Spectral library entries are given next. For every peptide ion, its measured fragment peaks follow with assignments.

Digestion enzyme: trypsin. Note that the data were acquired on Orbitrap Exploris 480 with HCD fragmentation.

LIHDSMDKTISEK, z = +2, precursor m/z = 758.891
110.072 / 17 immonium H
129.103 / 4 y1-H2O
130.087 / 2 y1-NH3
147.114 / 6 y1
199.182 / 10 a2
227.177 / 2 b2
240.137 / 1
251.152 / 2 int(IH)
253.095 / 11 int(HD)
258.146 / 1 y2-H2O
276.158 / 3 y2
279.146 / 1
340.129 / 2 int(HDS)
346.226 / 3 b3-H2O
363.190 / 12 y3
363.242 / 1
364.237 / 14 b3
476.276 / 3 y4
479.263 / 6 b4
566.298 / 3 b5
572.750 / 1
577.332 / 4 y5
581.757 / 2
586.201 / 3
606.297 / 1
636.803 / 13 y11-H2O++
645.807 / 100 y11++
646.448 / 1
685.829 / 1 b12++
686.338 / 1
689.343 / 2
689.681 / 2
693.344 / 1 y12-H2O++
697.341 / 1 b6
702.352 / 11 y12++
705.418 / 7 y6
707.339 / 2
714.294 / 2
741.373 / 5
749.890 / 8 precursor-H2O++
792.899 / 2
812.368 / 4 b7
820.446 / 3 y7
857.422 / 1
910.431 / 1
921.946 / 1
928.426 / 3
940.462 / 3 b8
951.485 / 4 y8
1005.488 / 2
1007.438 / 1
1015.456 / 1
1020.507 / 2 y9-H2O
1023.498 / 1 b9-H2O
1038.522 / 15 y9
1041.515 / 2 b9
1135.535 / 2 y10-H2O
1136.567 / 3 b10-H2O
1144.503 / 2
1153.547 / 25 y10
1155.583 / 2
1241.620 / 1 b11
1290.605 / 12 y11
1370.666 / 1 b12
Confidence in the match: high, 99%

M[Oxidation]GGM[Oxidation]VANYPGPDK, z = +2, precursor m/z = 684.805
105.442 / 5
110.072 / 14
129.102 / 15 y1-H2O
146.065 / 5
146.179 / 5
147.114 / 10 y1
175.120 / 28
199.182 / 6
205.066 / 15 b2
262.087 / 15 b3
325.677 / 7
345.125 / 7 b4-CH4SO
359.197 / 16 y3
371.136 / 8
385.193 / 11
401.216 / 21
409.123 / 20 b4
416.210 / 10
444.188 / 6
480.198 / 12
495.255 / 11 y5-H2O
513.270 / 100 y5
541.348 / 14
612.288 / 10
620.806 / 9
621.309 / 13
627.302 / 9
652.805 / 16 precursor-CH4SO++
666.847 / 12
667.341 / 20
675.353 / 66
675.854 / 84
676.346 / 61
740.404 / 8
741.406 / 16
790.375 / 17 y7
861.420 / 66 y8
960.485 / 28 y9
967.507 / 25
1083.549 / 15
1193.609 / 9
Confidence in the match: high, 99%

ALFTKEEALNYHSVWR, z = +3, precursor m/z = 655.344
110.072 / 39 immonium H
120.082 / 80 immonium F
129.103 / 56
136.076 / 36 immonium Y
157.134 / 100 a2
175.120 / 22 y1
185.130 / 58 b2
221.131 / 12 int(FT-CO)
230.151 / 22 int(TK)
249.125 / 14 int(FT)
287.176 / 8
330.130 / 7 int(EEA)
332.199 / 16 b3
342.684 / 29 y5++
361.201 / 13 y2
424.217 / 15 y6++
433.244 / 7 b4
460.268 / 16 y3
481.239 / 17 y7++
506.261 / 7 int(FTKE)
511.263 / 13
537.782 / 9 y8++
544.946 / 16 y13+++
547.301 / 97 y4
573.297 / 16 y9++
587.967 / 11
588.295 / 14
593.969 / 49 y14+++
629.312 / 7 y10-NH3++
631.665 / 12 y15+++
631.997 / 20 y15+++ iso1
635.316 / 8
637.821 / 16 y10++
643.665 / 9
649.338 / 16 precursor-H2O+++
649.672 / 32 precursor-NH3+++
672.365 / 7
684.361 / 81 y5
693.340 / 16 y11-H2O++
693.835 / 20 y11-NH3++
702.342 / 45 y11++
706.343 / 7
757.883 / 14 y12-NH3++
766.391 / 54 y12++
803.965 / 20
807.918 / 7
808.405 / 10 y13-NH3++
808.905 / 11 y13-NH3++ iso1
816.915 / 52 y13++
819.432 / 14 b7
847.426 / 36 y6
868.985 / 10
869.481 / 13
881.457 / 7
881.940 / 17 y14-NH3++
890.454 / 62
933.468 / 8
961.471 / 46 y7
1003.555 / 12 b9
1074.553 / 18 y8
1117.594 / 11 b10
1145.596 / 18 y9
1274.638 / 15 y10
1403.674 / 16 y11
Confidence in the match: high, 99%

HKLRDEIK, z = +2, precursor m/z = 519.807
110.072 / 100 immonium H
120.081 / 28
129.103 / 43 y1-H2O
130.087 / 18 y1-NH3
138.068 / 3
147.114 / 40 y1
175.120 / 9
207.114 / 11
211.146 / 6
232.142 / 3
235.109 / 3
240.135 / 2
248.153 / 8 b2-H2O
260.199 / 22 y2
266.162 / 16 b2
310.178 / 18
361.231 / 3 b3-H2O
371.232 / 7 y3-H2O
374.211 / 6
376.215 / 6
385.171 / 4
389.240 / 4 y3
390.212 / 26 b6++
394.173 / 5
399.217 / 3
423.263 / 3
432.757 / 27
446.756 / 43 b7++
451.281 / 14 y7++
455.761 / 24
498.791 / 2
502.290 / 6
504.272 / 3 y4
510.806 / 40 precursor-H2O++
535.344 / 3 b4
557.228 / 3
633.345 / 3 b5-NH3
642.369 / 5 y5-H2O
645.361 / 6
650.376 / 17 b5
660.370 / 8 y5
679.280 / 3
700.305 / 3
718.314 / 6
751.424 / 5 a6
753.434 / 3
755.437 / 10 y6-H2O
762.392 / 3 b6-NH3
773.456 / 79 y6
773.635 / 3
779.419 / 52 b6
787.339 / 6
805.347 / 22
826.360 / 2
864.515 / 10
874.365 / 5
883.544 / 5 y7-H2O
884.535 / 5 y7-NH3
885.523 / 3
892.532 / 28
893.511 / 8
901.552 / 51 y7
910.516 / 9
911.534 / 5
Confidence in the match: high, 99%

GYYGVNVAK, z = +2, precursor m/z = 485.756
110.072 / 6
119.050 / 2
120.081 / 2
129.103 / 16 y1-H2O
130.087 / 3 y1-NH3
136.076 / 100 immonium Y
147.045 / 1
147.114 / 5 y1
157.134 / 4
175.119 / 2
186.125 / 2 int(VN-CO)
191.119 / 1
193.075 / 1
193.098 / 80 a2
200.139 / 1 y2-H2O
214.119 / 4 int(VN)
218.152 / 7 y2
221.093 / 14 b2
253.051 / 2
260.199 / 1
271.142 / 8 int(GVN)
285.159 / 1 int(NVA)
299.139 / 2
313.190 / 1 int(VNV)
317.221 / 4 y3
320.162 / 2 int(YGV)
322.189 / 2
337.176 / 2
342.219 / 3
343.209 / 1
370.211 / 6 int(GVNV)
375.712 / 5 y7++
389.186 / 1
393.719 / 5
396.224 / 2
413.254 / 2 y4-H2O
414.239 / 2 y4-NH3
424.222 / 1
429.238 / 2
431.264 / 10 y4
434.205 / 5 int(YGVN)
441.246 / 3
476.753 / 1 precursor-H2O++
488.249 / 3
505.281 / 3
516.246 / 2
527.239 / 2
530.333 / 7 y5
533.274 / 6
559.294 / 1
564.292 / 2
576.322 / 1
587.355 / 51 y6
587.478 / 1
604.315 / 3
609.324 / 1
649.362 / 2
673.849 / 1
683.366 / 1
711.359 / 2
732.401 / 1
733.394 / 2 y7-NH3
750.419 / 46 y7
786.428 / 3
Confidence in the match: high, 99%